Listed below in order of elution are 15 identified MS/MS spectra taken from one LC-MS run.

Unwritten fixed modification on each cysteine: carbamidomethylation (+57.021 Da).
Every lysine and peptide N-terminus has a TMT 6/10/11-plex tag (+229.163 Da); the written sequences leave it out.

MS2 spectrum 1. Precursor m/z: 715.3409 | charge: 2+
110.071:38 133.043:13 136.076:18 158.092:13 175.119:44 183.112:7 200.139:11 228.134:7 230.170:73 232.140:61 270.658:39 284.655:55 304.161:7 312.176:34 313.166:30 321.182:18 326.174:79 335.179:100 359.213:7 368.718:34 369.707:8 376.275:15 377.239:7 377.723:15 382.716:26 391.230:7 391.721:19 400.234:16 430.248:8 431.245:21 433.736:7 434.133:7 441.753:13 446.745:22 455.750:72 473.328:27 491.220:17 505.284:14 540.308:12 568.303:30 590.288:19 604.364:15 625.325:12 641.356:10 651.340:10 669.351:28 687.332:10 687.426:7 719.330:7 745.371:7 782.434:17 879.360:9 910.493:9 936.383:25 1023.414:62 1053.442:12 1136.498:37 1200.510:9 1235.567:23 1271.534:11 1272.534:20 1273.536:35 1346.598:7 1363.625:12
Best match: FGAVCTCTER - 0.90
Modifications: only the fixed ones
Error: -1.4 ppm
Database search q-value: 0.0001
Protein match: Myosin light chain kinase 2, skeletal/cardiac muscle (Mylk2, Q8VCR8)
Position in protein: 313-322
Stretches of unproven order: G2-V4, C5-T8
What each peak is: immonium C(cam) at 133.04; y(1)-NH3+ at 158.09; y(1)+ at 175.12; cleaved tag at 230.17; y(2)+ at 304.16; b(1)+ at 377.24; b(4)+ at 604.36; y(9)+ at 1053.44

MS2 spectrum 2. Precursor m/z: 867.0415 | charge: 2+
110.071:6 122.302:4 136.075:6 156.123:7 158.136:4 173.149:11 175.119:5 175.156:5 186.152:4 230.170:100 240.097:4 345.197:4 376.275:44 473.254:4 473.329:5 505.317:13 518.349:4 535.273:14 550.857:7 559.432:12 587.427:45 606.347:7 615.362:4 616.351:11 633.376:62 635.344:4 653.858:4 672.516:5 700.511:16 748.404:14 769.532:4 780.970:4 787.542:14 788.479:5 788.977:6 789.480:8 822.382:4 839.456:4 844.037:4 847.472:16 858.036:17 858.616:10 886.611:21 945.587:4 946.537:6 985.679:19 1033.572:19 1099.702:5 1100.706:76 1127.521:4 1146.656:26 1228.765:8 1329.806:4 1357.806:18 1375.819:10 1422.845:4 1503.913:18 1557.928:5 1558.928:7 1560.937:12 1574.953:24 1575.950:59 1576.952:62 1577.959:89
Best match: KLSVVDQEK - 0.99
Modifications: only the fixed ones
Error: -1.1 ppm
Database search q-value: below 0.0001
Protein match: Beta-enolase (Eno3, P21550)
Position in protein: 81-89
Stretches of unproven order: none
What each peak is: cleaved tag at 230.17; y(1)+ at 376.28; y(2)+ at 505.32; b(6)++ at 550.86; a(1)+ at 559.43; b(1)+ at 587.43; y(3)-H2O+ at 615.36; y(3)-NH3+ at 616.35; y(3)+ at 633.38; a(2)+ at 672.52; b(2)+ at 700.51; y(4)+ at 748.40; b(3)-H2O+ at 769.53; b(3)+ at 787.54; y(5)+ at 847.47; precursor-H2O++ at 858.04; a(4)+ at 858.62; b(4)+ at 886.61; y(6)+ at 946.54; b(5)+ at 985.68; y(7)+ at 1033.57; b(6)+ at 1100.71; y(8)+ at 1146.66; b(7)+ at 1228.77; a(8)+ at 1329.81; b(8)+ at 1357.81

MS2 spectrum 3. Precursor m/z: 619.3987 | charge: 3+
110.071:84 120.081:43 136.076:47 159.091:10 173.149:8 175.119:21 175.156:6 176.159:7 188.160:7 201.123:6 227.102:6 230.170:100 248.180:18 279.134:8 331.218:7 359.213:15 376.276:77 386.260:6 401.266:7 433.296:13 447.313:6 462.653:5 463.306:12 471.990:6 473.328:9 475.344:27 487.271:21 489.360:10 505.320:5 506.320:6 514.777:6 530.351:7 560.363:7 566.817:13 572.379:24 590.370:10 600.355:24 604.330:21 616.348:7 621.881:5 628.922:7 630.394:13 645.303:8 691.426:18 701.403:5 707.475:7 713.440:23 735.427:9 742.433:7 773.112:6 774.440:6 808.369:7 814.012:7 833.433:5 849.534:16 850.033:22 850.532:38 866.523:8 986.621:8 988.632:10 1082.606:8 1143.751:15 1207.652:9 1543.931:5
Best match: EQLLPVKDVK - 0.99
Modifications: only the fixed ones
Error: -0.5 ppm
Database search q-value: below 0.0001
Stretches of unproven order: P5-K7
What each peak is: cleaved tag at 230.17; a(1)+ at 331.22; b(1)+ at 359.21; y(1)+ at 376.28; y(2)+ at 475.34; b(2)+ at 487.27; y(6)++ at 572.38; y(3)+ at 590.37; b(3)+ at 600.36; y(7)++ at 628.92; b(8)++ at 691.43; b(4)+ at 713.44; y(6)+ at 1143.75

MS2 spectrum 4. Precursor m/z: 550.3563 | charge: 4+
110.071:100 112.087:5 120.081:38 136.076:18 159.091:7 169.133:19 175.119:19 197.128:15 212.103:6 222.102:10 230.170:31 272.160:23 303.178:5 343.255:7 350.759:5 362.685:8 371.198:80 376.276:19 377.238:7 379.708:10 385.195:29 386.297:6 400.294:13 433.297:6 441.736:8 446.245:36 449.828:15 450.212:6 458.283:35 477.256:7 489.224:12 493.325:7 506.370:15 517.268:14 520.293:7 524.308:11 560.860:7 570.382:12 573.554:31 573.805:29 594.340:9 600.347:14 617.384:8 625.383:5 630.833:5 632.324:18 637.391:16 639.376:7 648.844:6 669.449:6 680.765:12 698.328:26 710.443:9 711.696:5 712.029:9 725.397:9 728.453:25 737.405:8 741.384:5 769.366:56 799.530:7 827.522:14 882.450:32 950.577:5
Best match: KLVVLPFPGKEQR - 0.90
Modifications: only the fixed ones
Error: +1.9 ppm
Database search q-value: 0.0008
Protein match: Fetuin-B (Fetub, Q9QXC1)
Position in protein: 358-370
Stretches of unproven order: K1-L2, P6-E11
What each peak is: immonium R-NH3 at 112.09; immonium F at 120.08; y(1)+ at 175.12; cleaved tag at 230.17; y(2)+ at 303.18; b(2)++ at 350.76; b(3)++ at 400.29; b(4)++ at 449.83; b(5)++ at 506.37; y(8)++ at 594.34

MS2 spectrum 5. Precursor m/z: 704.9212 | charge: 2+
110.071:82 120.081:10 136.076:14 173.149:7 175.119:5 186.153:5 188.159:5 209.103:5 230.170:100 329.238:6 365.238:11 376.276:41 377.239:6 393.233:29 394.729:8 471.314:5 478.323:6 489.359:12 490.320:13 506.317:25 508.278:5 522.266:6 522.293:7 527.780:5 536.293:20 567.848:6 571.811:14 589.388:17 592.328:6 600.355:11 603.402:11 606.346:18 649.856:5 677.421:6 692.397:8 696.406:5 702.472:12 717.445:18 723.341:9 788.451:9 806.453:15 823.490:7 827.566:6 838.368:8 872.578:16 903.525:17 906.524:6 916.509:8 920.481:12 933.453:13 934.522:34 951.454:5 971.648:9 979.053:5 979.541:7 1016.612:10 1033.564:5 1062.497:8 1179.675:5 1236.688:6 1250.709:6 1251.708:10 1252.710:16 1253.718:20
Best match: YLWNNIK - 0.99
Modifications: only the fixed ones
Error: -0.1 ppm
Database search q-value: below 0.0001
Stretches of unproven order: none
What each peak is: immonium Y at 136.08; cleaved tag at 230.17; a(1)+ at 365.24; y(1)+ at 376.28; b(1)+ at 393.23; a(2)+ at 478.32; y(2)+ at 489.36; b(2)+ at 506.32; y(3)+ at 603.40; b(3)+ at 692.40; precursor-NH3++ at 696.41; y(4)+ at 717.45; y(5)+ at 903.53; b(5)+ at 920.48; y(6)+ at 1016.61; b(6)+ at 1033.56

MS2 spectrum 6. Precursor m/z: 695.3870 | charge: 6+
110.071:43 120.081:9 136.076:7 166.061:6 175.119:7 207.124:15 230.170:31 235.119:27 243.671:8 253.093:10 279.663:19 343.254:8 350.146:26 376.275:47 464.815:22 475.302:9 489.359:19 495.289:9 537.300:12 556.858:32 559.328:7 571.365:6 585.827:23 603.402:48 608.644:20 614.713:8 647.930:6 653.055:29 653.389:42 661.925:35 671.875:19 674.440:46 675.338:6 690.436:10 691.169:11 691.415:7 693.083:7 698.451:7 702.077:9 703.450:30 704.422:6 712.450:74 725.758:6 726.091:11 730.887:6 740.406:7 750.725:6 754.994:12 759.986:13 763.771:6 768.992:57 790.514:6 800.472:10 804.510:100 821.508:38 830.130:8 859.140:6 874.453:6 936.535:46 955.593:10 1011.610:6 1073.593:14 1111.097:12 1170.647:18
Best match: SELLESLNKDAVKEEDSLHWQRPGDVQK - 0.90
Modifications: only the fixed ones
Error: +0.0 ppm
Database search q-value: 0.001
Protein match: Pregnancy zone protein (Pzp, Q61838)
Position in protein: 1176-1203
Stretches of unproven order: S1-L3, L4-D16, W20-D25, V26-Q27
What each peak is: immonium H at 110.07; cleaved tag at 230.17; y(1)+ at 376.28; b(3)+ at 559.33; y(3)+ at 603.40; y(9)++ at 671.88; y(10)++ at 740.41; b(16)+++ at 830.13; b(17)+++ at 859.14

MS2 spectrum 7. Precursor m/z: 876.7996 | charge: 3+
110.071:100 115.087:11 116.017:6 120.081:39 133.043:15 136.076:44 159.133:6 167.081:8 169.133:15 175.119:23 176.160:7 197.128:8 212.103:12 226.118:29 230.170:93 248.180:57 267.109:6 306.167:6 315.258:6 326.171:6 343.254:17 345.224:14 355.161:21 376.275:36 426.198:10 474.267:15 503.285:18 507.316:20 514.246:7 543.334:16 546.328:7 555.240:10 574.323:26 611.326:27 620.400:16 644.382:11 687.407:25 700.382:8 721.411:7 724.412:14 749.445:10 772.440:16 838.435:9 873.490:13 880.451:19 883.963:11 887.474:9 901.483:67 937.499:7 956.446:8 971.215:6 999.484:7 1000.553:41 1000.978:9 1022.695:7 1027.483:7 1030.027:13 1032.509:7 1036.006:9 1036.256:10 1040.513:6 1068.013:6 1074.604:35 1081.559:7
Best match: LAETQEVPQEAEPVEELMK - 0.99
Modifications: only the fixed ones
Error: -0.0 ppm
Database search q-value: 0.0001
Protein match: A-kinase anchor protein 12 (Akap12, Q9WTQ5)
Position in protein: 431-449
Stretches of unproven order: A2-E3, P8-E12, P13-E15
What each peak is: cleaved tag at 230.17; a(1)+ at 315.26; int(EVP) at 326.17; b(1)+ at 343.25; int(PQE) at 355.16; y(1)+ at 376.28; int(PQEA) at 426.20; y(2)+ at 507.32; b(3)+ at 543.33; int(PQEAE) at 555.24; y(3)+ at 620.40; b(4)+ at 644.38; y(4)+ at 749.45; b(5)+ at 772.44; a(6)+ at 873.49; b(6)+ at 901.48; b(7)+ at 1000.55; y(7)+ at 1074.60

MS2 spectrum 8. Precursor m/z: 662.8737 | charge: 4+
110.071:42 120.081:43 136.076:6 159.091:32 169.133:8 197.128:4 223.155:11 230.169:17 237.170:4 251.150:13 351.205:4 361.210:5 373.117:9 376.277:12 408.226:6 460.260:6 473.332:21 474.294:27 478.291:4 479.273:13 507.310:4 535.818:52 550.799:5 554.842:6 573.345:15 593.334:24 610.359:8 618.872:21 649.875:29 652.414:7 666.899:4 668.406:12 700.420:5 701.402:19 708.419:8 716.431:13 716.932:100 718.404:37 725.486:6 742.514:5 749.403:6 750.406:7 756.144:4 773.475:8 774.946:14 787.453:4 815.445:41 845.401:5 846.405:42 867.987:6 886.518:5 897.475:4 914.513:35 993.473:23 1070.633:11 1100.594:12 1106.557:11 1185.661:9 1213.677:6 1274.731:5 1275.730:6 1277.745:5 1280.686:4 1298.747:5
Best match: ETLQNVWIHLDGPGVMRPK - 0.99
Modifications: only the fixed ones
Error: -0.6 ppm
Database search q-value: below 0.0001
Protein match: Coagulation factor XIII A chain (F13a1, Q8BH61)
Position in protein: 659-677
Stretches of unproven order: E1-T2, P13-R17
What each peak is: immonium H at 110.07; immonium W at 159.09; int(IH-CO) at 223.16; cleaved tag at 230.17; y(2)++ at 237.17; int(IH) at 251.15; y(1)+ at 376.28; b(2)+ at 460.26; y(2)+ at 473.33; y(11)+++ at 479.27; y(7)++ at 507.31; y(8)++ at 535.82; b(3)+ at 573.35; y(9)++ at 593.33; y(10)++ at 649.88; b(4)+ at 701.40; y(11)++ at 718.40; y(12)++ at 774.95; a(5)+ at 787.45; b(5)+ at 815.45; y(13)++ at 867.99; a(6)+ at 886.52; b(6)+ at 914.51; y(8)+ at 1070.63; b(7)+ at 1100.59; y(9)+ at 1185.66; b(8)+ at 1213.68; y(10)+ at 1298.75
Probably mixed in: MIPCDFLIPVQTQHPIRK [z=4] - b(2)+ at 474.29; y(4)+ at 742.51; b(5)+ at 846.41; b(6)+ at 993.47; b(7)+ at 1106.56

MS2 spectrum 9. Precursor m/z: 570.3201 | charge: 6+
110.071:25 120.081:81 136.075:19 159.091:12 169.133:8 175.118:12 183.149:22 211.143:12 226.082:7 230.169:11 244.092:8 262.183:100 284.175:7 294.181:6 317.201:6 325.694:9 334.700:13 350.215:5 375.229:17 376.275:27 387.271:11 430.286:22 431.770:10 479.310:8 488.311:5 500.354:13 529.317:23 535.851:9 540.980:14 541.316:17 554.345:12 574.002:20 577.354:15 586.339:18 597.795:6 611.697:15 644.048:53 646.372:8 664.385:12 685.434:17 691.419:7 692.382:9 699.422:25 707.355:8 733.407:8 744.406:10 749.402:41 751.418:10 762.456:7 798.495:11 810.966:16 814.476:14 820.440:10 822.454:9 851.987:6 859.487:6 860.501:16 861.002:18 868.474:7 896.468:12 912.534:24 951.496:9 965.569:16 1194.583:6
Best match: SLFSSAENEPPVPLVGNWRPPQPVKGR - 0.99
Modifications: only the fixed ones
Error: -0.0 ppm
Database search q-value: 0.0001
Protein match: Carbonic anhydrase 3 (Ca3, P16015)
Position in protein: 227-253
Stretches of unproven order: N8-E9, P10-V12, G16-R19, P20-G26
What each peak is: immonium F at 120.08; immonium W at 159.09; y(1)+ at 175.12; cleaved tag at 230.17; int(PPV) at 294.18; b(1)+ at 317.20; b(2)+ at 430.29; y(12)+++ at 540.98; y(12)+++ M+1 at 541.32; y(8)++ at 554.35; y(13)+++ at 574.00; b(3)+ at 577.35; y(14)+++ at 611.70; y(15)+++ at 644.05; b(4)-H2O+ at 646.37; b(4)+ at 664.39; b(5)-H2O+ at 733.41; b(5)+ at 751.42; y(12)++ at 810.97; b(6)+ at 822.45; y(13)-NH3++ at 851.99; y(13)++ at 860.50; y(13)++ M+1 at 861.00; b(7)+ at 951.50; y(15)++ at 965.57; b(9)+ at 1194.58

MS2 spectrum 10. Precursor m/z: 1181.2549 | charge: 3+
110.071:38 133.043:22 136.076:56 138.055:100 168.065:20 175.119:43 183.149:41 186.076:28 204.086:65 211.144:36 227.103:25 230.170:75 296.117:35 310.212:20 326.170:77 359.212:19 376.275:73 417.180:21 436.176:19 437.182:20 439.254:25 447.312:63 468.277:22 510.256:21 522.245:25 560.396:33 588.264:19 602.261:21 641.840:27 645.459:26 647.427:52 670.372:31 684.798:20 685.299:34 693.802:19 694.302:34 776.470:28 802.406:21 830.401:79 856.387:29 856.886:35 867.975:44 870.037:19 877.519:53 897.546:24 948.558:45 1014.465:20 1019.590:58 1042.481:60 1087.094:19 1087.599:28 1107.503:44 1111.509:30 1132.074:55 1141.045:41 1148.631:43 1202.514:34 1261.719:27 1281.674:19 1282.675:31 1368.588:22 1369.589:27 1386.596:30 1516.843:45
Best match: THTTCPDCPSPIDLSNPSALEAATESLAK - 0.99
Modifications: only the fixed ones
Error: -1.5 ppm
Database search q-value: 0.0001
Protein match: Fetuin-B (Fetub, Q9QXC1)
Position in protein: 150-178
Stretches of unproven order: T1-H2, P6-D7, P9-S10, P11-D13, L14-N16, P17-A19
What each peak is: immonium H at 110.07; immonium C(cam) at 133.04; int(PI-CO) at 183.15; int(PI) at 211.14; cleaved tag at 230.17; int(PID) at 326.17; y(1)+ at 376.28; int(PIDL) at 439.25; y(2)+ at 447.31; b(2)+ at 468.28; int(PSPID) at 510.26; y(3)+ at 560.40; y(4)+ at 647.43; b(4)+ at 670.37; b(10)-H2O++ at 684.80; b(10)++ at 693.80; y(5)+ at 776.47; a(5)+ at 802.41; b(5)+ at 830.40; b(13)++ at 856.39; b(13)++ M+1 at 856.89; y(6)+ at 877.52; y(7)+ at 948.56; y(8)+ at 1019.59; b(7)+ at 1042.48; y(9)+ at 1148.63; b(8)+ at 1202.51; y(10)+ at 1261.72; b(10)-H2O+ at 1368.59; b(10)-H2O+ M+1 at 1369.59; b(10)+ at 1386.60; y(13)+ at 1516.84

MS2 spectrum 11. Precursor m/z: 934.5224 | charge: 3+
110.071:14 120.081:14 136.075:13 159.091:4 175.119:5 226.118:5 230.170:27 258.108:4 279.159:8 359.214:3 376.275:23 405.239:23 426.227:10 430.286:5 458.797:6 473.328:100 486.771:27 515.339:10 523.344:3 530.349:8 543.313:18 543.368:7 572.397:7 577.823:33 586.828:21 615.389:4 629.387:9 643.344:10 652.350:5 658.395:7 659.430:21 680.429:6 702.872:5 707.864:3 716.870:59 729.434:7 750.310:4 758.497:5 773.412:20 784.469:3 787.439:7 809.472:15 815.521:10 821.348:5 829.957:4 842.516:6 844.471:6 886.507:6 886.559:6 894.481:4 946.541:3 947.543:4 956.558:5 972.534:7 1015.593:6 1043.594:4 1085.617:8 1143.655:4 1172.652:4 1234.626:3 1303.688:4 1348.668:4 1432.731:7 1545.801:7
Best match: ELSKIPMPVNFNEPLSMLQR - 0.90
Modifications: only the fixed ones
Error: +2.4 ppm
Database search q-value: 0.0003
Protein match: Oxysterol-binding protein 1 (Osbp, Q3B7Z2)
Position in protein: 428-447
Stretches of unproven order: L2-K4, P6-M7, P8-V9, F11-E13, P14-Q19
What each peak is: immonium F at 120.08; y(1)+ at 175.12; cleaved tag at 230.17; b(1)+ at 359.21; b(4)++ at 458.80; b(5)++ at 515.34; b(7)++ at 629.39; b(10)++ at 784.47; y(7)+ at 844.47; y(10)+ at 1234.63; y(11)+ at 1348.67
Probably mixed in: ETVVEVPQVTWEDIGGLEDVK [z=3] - y(1)+ at 376.28; b(4)+ at 658.40; b(5)+ at 787.44; b(6)+ at 886.51; y(7)+ at 946.54; y(10)+ at 1303.69

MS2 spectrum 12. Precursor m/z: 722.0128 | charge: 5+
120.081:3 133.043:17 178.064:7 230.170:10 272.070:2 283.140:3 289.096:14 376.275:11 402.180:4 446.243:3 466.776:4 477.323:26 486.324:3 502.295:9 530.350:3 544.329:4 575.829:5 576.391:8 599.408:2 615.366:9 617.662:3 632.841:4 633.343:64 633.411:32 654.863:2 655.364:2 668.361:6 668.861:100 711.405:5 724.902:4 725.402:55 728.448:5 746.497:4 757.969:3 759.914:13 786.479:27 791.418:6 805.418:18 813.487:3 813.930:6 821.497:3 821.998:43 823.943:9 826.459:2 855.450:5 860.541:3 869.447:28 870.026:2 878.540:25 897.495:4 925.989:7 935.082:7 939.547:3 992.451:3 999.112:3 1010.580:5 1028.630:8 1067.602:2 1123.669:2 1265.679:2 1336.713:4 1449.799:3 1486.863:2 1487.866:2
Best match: SKEEAFDAICQLIAGKEPANIGVTK - 0.99
Modifications: only the fixed ones
Error: -0.9 ppm
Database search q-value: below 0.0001
Protein match: Tubulin polymerization-promoting protein family member 3 (Tppp3, Q9CRB6)
Position in protein: 91-115
Stretches of unproven order: S1-E4, K16-E17, P18-A19
What each peak is: immonium F at 120.08; immonium C(cam) at 133.04; cleaved tag at 230.17; int(PAN) at 283.14; int(CQ) at 289.10; y(1)+ at 376.28; int(ICQ) at 402.18; b(4)++ at 466.78; y(2)+ at 477.32; int(AGK) at 486.32; b(5)++ at 502.30; int(GKE) at 544.33; b(6)++ at 575.83; y(3)+ at 576.39; int(IAGK) at 599.41; int(AGKE) at 615.37; b(7)++ at 633.34; y(4)+ at 633.41; b(8)++ at 668.86; b(9)++ at 725.40; y(5)+ at 746.50; y(10)++ at 757.97; y(11)++ at 786.48; b(10)++ at 805.42; y(12)-NH3++ at 813.49; y(12)++ at 822.00; y(6)+ at 860.54; b(11)++ at 869.45; y(13)-NH3++ at 870.03; y(13)++ at 878.54; b(12)++ at 925.99; y(14)++ at 935.08; y(15)++ at 999.11; y(8)+ at 1028.63; b(7)+ at 1265.68; b(8)+ at 1336.71; b(9)+ at 1449.80

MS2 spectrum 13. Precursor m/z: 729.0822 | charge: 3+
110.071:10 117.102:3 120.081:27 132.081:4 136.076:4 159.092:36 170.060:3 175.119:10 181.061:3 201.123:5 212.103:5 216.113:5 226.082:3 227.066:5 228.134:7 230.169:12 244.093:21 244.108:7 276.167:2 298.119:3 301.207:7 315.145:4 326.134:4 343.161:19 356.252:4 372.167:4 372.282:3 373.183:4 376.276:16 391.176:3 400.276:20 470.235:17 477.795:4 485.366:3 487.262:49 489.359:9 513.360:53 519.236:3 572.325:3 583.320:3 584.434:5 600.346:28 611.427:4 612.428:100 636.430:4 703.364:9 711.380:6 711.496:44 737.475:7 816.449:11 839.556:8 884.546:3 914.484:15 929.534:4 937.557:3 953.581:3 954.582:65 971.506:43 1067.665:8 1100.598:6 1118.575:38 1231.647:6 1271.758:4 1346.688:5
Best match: AVIVVQDIFGWQLPNTR - 0.99
Modifications: only the fixed ones
Error: -0.5 ppm
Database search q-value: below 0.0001
Protein match: Carboxymethylenebutenolidase homolog (Cmbl, Q8R1G2)
Position in protein: 44-60
Stretches of unproven order: W11-Q12, P14-N15
What each peak is: immonium F at 120.08; immonium W at 159.09; y(1)+ at 175.12; int(PN) at 212.10; int(GW-CO) at 216.11; int(VQ) at 228.13; cleaved tag at 230.17; int(QD) at 244.09; int(GW) at 244.11; y(2)+ at 276.17; b(1)+ at 301.21; int(WQ) at 315.15; int(VQD) at 343.16; int(GWQ) at 372.17; a(2)+ at 372.28; y(3)-NH3+ at 373.18; int(FGW) at 391.18; b(2)+ at 400.28; y(4)-NH3+ at 470.24; a(3)+ at 485.37; y(4)+ at 487.26; b(3)+ at 513.36; int(FGWQ) at 519.24; y(5)-NH3+ at 583.32; a(4)+ at 584.43; y(5)+ at 600.35; b(4)+ at 612.43; y(6)-NH3+ at 711.38; b(5)+ at 711.50; b(6)+ at 839.56; y(7)+ at 914.48; b(7)-NH3+ at 937.56; b(7)+ at 954.58; y(8)+ at 971.51; b(8)+ at 1067.67; y(9)+ at 1118.58; b(10)+ at 1271.76; y(11)+ at 1346.69
Probably mixed in: VNEMIIGGGMAFTFLK [z=3] - y(1)+ at 376.28; y(2)+ at 489.36; b(3)+ at 572.33; y(3)+ at 636.43; b(4)+ at 703.36; y(4)+ at 737.48; b(5)+ at 816.45; y(5)+ at 884.55; b(6)+ at 929.53; b(9)+ at 1100.60

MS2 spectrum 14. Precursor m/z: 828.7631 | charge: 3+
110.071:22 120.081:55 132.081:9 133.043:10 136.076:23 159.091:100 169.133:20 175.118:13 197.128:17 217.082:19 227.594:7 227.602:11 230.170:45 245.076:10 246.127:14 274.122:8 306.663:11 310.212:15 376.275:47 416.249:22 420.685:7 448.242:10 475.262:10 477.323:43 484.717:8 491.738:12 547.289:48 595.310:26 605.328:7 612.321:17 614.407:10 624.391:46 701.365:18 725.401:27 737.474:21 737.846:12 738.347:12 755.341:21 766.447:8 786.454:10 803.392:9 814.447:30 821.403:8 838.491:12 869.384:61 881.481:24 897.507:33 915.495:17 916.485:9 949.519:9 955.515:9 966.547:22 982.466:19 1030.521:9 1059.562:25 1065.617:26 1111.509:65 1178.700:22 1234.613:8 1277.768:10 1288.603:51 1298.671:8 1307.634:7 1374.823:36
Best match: WMPGITDEEWLCLFTK - 0.99
Modifications: only the fixed ones
Error: +1.6 ppm
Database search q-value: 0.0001
Protein match: Afamin (Afm, O89020)
Position in protein: 557-572
Stretches of unproven order: P3-G4, W10-L11
What each peak is: immonium F at 120.08; immonium C(cam) at 133.04; immonium W at 159.09; cleaved tag at 230.17; y(1)+ at 376.28; b(1)+ at 416.25; y(2)+ at 477.32; b(2)+ at 547.29; y(3)+ at 624.39; b(4)+ at 701.37; y(4)+ at 737.47; a(5)+ at 786.45; b(5)+ at 814.45; y(5)+ at 897.51; b(6)+ at 915.50; b(7)+ at 1030.52; b(9)+ at 1288.60

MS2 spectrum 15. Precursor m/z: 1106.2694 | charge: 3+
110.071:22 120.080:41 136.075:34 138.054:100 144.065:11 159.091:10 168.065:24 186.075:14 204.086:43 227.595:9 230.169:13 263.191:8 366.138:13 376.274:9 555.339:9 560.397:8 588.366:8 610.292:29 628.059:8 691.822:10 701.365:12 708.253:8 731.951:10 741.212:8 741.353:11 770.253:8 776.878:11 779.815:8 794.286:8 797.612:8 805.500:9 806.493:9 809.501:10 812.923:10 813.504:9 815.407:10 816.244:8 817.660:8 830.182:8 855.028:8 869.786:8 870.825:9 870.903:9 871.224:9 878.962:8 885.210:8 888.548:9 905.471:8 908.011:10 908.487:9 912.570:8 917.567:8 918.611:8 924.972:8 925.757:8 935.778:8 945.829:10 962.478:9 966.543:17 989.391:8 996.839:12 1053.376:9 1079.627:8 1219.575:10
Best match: DQEVNFQEYVAFLGALALIYNEALK - 0.90
Modifications: only the fixed ones
Error: +2.0 ppm
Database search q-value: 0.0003
Protein match: Protein S100-A6 (S100a6, P14069)
Position in protein: 65-89
Stretches of unproven order: D1-V4, Q7-E8, Y9-L18, Y20-E22, A23-L24
What each peak is: immonium F at 120.08; immonium Y at 136.08; cleaved tag at 230.17; y(1)+ at 376.27; y(3)+ at 560.40; b(4)+ at 701.37; b(5)+ at 815.41; b(6)+ at 962.48; y(6)+ at 966.54; y(7)+ at 1079.63; b(8)+ at 1219.58

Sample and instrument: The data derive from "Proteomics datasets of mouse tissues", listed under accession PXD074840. Organism of origin: Mus musculus. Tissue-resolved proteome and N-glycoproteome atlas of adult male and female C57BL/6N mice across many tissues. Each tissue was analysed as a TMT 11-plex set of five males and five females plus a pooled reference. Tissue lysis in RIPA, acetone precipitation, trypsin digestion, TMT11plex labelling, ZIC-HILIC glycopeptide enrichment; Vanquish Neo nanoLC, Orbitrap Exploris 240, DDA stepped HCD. Sample details: strain: C57BL/6N; sex: male and female mixed in TMT set. The protease here was trypsin. Peptides were fragmented with HCD and the spectra were recorded on Orbitrap Exploris 240.